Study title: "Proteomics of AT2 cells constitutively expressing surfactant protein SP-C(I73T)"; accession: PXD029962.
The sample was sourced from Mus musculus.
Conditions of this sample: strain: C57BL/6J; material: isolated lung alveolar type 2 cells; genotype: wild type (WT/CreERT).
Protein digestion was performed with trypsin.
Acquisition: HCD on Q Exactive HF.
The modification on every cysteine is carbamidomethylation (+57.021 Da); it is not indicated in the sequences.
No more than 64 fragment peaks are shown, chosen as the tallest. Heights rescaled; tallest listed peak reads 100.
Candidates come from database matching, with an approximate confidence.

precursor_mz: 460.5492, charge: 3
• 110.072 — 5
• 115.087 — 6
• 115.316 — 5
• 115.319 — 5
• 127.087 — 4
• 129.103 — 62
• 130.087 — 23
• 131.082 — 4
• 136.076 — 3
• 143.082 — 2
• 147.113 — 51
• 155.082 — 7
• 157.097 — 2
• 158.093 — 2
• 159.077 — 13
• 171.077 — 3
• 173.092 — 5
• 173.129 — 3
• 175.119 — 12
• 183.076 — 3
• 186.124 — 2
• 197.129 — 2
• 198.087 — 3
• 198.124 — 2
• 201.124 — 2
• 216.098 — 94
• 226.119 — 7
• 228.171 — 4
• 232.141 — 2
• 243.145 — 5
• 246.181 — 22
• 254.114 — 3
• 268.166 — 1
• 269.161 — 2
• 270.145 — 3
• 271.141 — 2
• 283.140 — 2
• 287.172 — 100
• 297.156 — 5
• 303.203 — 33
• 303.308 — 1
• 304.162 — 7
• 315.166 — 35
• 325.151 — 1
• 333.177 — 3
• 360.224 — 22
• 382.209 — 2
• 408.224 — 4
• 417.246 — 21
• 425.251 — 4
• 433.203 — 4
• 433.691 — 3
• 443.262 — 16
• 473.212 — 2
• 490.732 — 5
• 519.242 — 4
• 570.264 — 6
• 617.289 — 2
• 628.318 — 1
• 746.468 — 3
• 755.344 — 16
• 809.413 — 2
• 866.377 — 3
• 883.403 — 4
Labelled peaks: y1 = 175.12; y2 = 304.16; y3 = 433.20; y4 = 570.26; y6 = 755.34; y7 = 883.40; y8^2+ = 490.73; y9^2+ = 519.24; y1-17 = 158.09; y7-17 = 866.38; y7-17^2+ = 433.69; y12-17^2+ = 617.29; b2-18 = 183.08; b3-18 = 254.11; b4-18 = 325.15; a2 = 173.09; immonium H = 110.07
Best hit: EAAAGPQGQHEER (high)
PTMs: none | Formula: C55H86N20O22 | Bond coverage: 8 of 12 | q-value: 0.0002 | Protein: Microtubule-associated protein 1S (Map1s, Q8C052) | Protein's organism: Mus musculus | Precursor neutral mass: 1378.626 Da